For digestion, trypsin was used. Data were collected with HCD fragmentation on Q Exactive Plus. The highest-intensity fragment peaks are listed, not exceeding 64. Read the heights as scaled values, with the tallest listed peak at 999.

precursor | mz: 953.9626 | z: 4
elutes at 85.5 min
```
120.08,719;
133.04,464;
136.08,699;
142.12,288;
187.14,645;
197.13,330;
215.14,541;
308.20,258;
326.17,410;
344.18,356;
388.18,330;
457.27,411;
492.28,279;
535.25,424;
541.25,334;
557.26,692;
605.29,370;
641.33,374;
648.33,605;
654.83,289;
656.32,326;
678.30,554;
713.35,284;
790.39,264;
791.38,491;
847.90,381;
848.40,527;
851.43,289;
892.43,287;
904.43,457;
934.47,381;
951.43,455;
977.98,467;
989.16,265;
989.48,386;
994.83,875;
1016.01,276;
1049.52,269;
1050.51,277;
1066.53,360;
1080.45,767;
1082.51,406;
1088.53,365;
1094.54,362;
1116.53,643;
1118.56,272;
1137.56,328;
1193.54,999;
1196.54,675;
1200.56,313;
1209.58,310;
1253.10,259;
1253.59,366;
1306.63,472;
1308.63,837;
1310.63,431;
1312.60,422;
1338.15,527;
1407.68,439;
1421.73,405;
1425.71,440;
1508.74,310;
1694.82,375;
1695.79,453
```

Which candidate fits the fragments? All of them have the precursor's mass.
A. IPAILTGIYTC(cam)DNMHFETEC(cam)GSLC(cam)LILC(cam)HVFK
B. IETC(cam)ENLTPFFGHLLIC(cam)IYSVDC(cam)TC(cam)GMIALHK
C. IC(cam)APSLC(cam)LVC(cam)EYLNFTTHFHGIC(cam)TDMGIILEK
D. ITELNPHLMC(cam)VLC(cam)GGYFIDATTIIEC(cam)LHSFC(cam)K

Choice D, ITELNPHLMC(cam)VLC(cam)GGYFIDATTIIEC(cam)LHSFC(cam)K.

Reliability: 0.90
Identified fragments: 120.08 -> F immonium, 133.04 -> C(cam) immonium, 136.08 -> Y immonium, 187.14 -> a2, 197.13 -> b2-H2O, 215.14 -> b2, 326.17 -> b3-H2O, 344.18 -> b3, 541.25 -> y4, 605.29 -> b10++, 654.83 -> b11++, 678.30 -> y5, 790.39 -> y13++, 791.38 -> y6, 847.90 -> y14++, 848.40 -> b15++, 904.43 -> y15++, 951.43 -> y7, 977.98 -> y16++, 1050.51 -> y17-H2O++, 1080.45 -> y8, 1116.53 -> y19++, 1193.54 -> y9, 1196.54 -> y20++, 1209.58 -> b10, 1253.10 -> y21++, 1306.63 -> y10, 1308.63 -> b11, 1310.63 -> b23++, 1407.68 -> y11, 1421.73 -> b12, 1508.74 -> y12, 1694.82 -> y14, 1695.79 -> b15